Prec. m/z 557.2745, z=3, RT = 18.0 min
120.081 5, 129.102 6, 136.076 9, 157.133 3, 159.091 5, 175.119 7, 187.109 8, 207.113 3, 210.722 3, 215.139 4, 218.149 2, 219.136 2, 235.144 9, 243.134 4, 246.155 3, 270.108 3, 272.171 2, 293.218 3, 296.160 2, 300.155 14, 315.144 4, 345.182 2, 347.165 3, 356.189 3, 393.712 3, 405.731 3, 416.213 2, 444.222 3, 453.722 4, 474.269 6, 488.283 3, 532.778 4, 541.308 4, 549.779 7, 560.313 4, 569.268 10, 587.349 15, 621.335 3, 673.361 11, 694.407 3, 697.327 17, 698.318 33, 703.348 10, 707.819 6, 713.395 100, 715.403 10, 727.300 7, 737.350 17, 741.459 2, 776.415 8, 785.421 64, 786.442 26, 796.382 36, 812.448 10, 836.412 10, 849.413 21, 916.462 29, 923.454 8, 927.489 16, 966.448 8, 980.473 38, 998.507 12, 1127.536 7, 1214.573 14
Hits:
#1 AAIEASFGSVDEM(ox)KAK | near certain
Chemical formula: C71H116N18O26S
Calculated mass: 1668.8029 Da
Precursor mass error: -0.7 ppm
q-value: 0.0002
Neutral mass: 1668.802 Da
Order not shown by the fragments: A1-I3, E4-A5, D11-K14, A15-K16
Marked peaks:
  120.081 imm. F
  129.102 y1-H2O
  218.149 y2
  453.722 y8-NH3^2
  707.819 y13^2
  737.350 y6
  836.412 y7
  923.454 y8
  980.473 y9
  1127.536 y10
  1214.573 y11

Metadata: Sample species: Chlamydomonas reinhardtii. Recorded for this sample: material: cells, membrane-enriched pellet; treatment: UV-B; time: 16 h; medium: High Salt Medium. Digest: trypsin. The experiment used Q Exactive HF as its mass spectrometer.